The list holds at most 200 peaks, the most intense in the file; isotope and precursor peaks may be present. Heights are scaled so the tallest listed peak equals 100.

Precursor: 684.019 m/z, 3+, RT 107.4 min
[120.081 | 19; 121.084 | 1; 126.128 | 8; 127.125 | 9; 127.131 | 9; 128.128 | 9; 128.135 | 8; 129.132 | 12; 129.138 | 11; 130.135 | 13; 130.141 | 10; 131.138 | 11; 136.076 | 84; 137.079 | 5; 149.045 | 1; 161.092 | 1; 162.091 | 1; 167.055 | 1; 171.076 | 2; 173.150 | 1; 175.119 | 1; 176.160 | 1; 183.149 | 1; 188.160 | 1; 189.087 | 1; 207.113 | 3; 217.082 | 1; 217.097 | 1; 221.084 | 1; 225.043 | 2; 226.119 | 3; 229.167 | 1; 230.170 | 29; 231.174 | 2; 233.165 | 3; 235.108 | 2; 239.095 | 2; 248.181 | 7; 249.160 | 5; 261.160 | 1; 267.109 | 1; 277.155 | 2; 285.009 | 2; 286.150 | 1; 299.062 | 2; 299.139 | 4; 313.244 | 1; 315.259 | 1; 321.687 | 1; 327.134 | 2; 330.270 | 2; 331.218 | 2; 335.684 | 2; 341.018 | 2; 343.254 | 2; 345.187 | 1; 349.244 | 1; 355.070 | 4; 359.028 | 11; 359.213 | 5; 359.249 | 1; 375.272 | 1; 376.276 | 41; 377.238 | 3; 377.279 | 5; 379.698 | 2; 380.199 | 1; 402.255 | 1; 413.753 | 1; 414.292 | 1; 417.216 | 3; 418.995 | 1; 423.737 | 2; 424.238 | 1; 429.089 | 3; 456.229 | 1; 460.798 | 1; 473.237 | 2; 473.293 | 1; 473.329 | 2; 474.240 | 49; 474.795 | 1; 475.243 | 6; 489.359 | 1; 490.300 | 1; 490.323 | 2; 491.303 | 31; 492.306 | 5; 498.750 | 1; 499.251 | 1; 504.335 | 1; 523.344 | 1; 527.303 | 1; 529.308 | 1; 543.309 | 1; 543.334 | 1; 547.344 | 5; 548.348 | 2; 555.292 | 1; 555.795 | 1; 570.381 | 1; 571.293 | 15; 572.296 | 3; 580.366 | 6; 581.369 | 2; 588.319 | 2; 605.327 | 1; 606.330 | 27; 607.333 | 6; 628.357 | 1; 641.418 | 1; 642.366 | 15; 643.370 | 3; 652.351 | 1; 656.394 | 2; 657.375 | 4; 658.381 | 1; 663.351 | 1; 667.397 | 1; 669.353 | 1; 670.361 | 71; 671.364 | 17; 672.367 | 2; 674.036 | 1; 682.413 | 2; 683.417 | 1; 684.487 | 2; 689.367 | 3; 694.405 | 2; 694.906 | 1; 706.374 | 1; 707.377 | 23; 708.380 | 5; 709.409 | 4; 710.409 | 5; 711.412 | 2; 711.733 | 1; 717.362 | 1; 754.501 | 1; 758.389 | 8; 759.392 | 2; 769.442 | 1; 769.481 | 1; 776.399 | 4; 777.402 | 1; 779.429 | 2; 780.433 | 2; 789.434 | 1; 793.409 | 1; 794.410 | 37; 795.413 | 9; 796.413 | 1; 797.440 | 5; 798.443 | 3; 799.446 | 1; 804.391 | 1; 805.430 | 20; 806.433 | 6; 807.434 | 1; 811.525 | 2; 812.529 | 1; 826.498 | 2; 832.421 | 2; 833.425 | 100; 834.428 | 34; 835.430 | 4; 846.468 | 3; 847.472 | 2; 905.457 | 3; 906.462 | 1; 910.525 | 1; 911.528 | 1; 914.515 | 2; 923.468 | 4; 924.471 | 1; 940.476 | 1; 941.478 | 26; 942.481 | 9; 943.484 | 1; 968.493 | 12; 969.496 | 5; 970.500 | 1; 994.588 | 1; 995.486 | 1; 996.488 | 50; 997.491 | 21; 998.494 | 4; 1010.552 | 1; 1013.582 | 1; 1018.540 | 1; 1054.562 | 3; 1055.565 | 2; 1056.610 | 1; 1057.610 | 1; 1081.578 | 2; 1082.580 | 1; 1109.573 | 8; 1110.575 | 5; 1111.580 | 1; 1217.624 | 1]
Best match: (+229.16)-EDPVYYIFSTDDK(+229.16) [99%]
Modified residues: a TMT 6/10/11-plex tag on the N-terminus and a TMT 6/10/11-plex tag on K13 | Formula: C89[13C]8H142N16[15N]2O30 | Theoretical neutral mass: 2049.0348 Da | Matched intensity: 83% | Cleavages seen: 12 of 12 | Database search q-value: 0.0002 | Protein: Acetylcholinesterase (Ace, P07140) | Taxon: Drosophila melanogaster | Order not shown by the fragments: none
Peak labels:
120.081 → imm F
121.084 → imm F M+1
126.128 → reporter ion
127.125 → reporter ion
127.131 → reporter ion
128.128 → reporter ion
128.135 → reporter ion
129.132 → reporter ion
129.138 → reporter ion
130.135 → reporter ion
130.141 → reporter ion
131.138 → reporter ion
136.076 → imm Y
137.079 → imm Y M+1
161.092 → internal-ST-CO
171.076 → internal-ST-H2O
189.087 → internal-ST
207.113 → internal-FS-CO
217.082 → internal-TD
217.097 → internal-FS-H2O
230.170 → whole tag
231.174 → whole tag M+1
233.165 → internal-IF-CO
235.108 → internal-FS
249.160 → internal-YI-CO
261.160 → internal-IF
277.155 → internal-YI
299.139 → internal-YY-CO
327.134 → internal-YY
331.218 → a1
345.187 → y4-H2O²⁺
359.213 → b1
359.249 → y1-NH3
376.276 → y1
377.279 → y1 M+1
456.229 → b2-H2O
473.293 → y2-H2O
474.240 → b2
475.243 → b2 M+1
491.303 → y2
492.306 → y2 M+1
571.293 → b3
572.296 → b3 M+1
588.319 → y3-H2O
606.330 → y3
607.333 → y3 M+1
642.366 → a4
643.370 → a4 M+1
652.351 → b4-H2O
670.361 → b4
671.364 → b4 M+1
672.367 → b4 M+2
689.367 → y4-H2O
707.377 → y4
708.380 → y4 M+1
776.399 → y5-H2O
777.402 → y5-H2O M+1
794.410 → y5
795.413 → y5 M+1
796.413 → y5 M+2
805.430 → a5
806.433 → a5 M+1
807.434 → a5 M+2
833.425 → b5
834.428 → b5 M+1
835.430 → b5 M+2
923.468 → y6-H2O
924.471 → y6-H2O M+1
941.478 → y6
942.481 → y6 M+1
943.484 → y6 M+2
968.493 → a6
969.496 → a6 M+1
970.500 → a6 M+2
996.488 → b6
997.491 → b6 M+1
998.494 → b6 M+2
1054.562 → y7
1055.565 → y7 M+1
1081.578 → a7
1082.580 → a7 M+1
1109.573 → b7
1110.575 → b7 M+1
1111.580 → b7 M+2
1217.624 → y8

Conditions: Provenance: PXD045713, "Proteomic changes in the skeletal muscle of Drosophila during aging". The sample analysed here came from Drosophila melanogaster. Sample details: run type: fraction series; strain: w1118; material: thorax (skeletal muscle), male; mixed conditions: age 1 week and 8 weeks; fraction: 13. The digestion used trypsin. Note that the data were acquired on Orbitrap Fusion with HCD fragmentation.